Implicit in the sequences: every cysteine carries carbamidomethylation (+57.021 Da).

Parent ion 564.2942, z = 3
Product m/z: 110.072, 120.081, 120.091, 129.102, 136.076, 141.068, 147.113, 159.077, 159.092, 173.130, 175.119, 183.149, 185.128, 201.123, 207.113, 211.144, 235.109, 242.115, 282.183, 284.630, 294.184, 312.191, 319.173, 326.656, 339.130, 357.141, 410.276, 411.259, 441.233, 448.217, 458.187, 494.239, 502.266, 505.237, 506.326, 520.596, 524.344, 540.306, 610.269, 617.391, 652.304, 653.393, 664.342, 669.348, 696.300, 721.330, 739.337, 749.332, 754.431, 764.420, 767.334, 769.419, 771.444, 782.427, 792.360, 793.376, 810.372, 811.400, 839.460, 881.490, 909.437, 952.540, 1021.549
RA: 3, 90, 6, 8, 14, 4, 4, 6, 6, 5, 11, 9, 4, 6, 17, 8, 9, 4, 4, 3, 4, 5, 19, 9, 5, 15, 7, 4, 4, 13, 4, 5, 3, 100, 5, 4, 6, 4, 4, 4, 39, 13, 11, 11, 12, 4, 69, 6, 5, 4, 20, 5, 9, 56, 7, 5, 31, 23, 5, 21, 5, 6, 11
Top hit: LPLTVEEVASFGEGSR
Assignment confidence: confident
Mods: none; Precursor error: +2.0 ppm; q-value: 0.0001; Protein match: FYVE and coiled-coil domain-containing protein 1 (Fyco1, Q8VDC1); Location: 1309-1324
Peak assignments:
- y5, 505.237
- immonium F, 120.081
- y7, 739.337
- b7, 782.427
- y6, 652.304
- y8, 810.372
- b8, 881.490
- y3, 319.173
- SF-CO internal, 207.113
- y4, 448.217
- b6, 653.393
- PLTVEE internal, 669.348
- b10-H2O, 1021.549
- y1, 175.119
- y6++, 326.656
- a2, 183.149
- SF internal, 235.109
- b2, 211.144
- y8-H2O, 792.360
- b5, 524.344
- b9, 952.540
- TV internal, 201.123
- AS internal, 159.077
- a7, 754.431
- y9, 909.437
- PLT internal, 312.191
- TV-CO internal, 173.130
- b5-H2O, 506.326
- PLT-H2O internal, 294.184
- b7-H2O, 764.420
- y7-H2O, 721.330
- PLTVE internal, 540.306
- AS-H2O internal, 141.068
- PLTV internal, 411.259

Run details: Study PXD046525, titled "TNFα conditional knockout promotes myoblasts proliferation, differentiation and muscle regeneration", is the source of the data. Source species: Mus musculus. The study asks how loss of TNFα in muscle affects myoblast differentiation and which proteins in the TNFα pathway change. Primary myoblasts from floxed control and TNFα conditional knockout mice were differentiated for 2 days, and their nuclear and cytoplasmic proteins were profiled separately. Recorded for this sample: material: primary myoblasts; genotype: floxed control (Tnf flox); time: 2 days differentiation; extract: cytoplasmic protein fraction. The proteins were cleaved with trypsin. The instrument was Orbitrap Exploris 480, and the fragmentation method was HCD.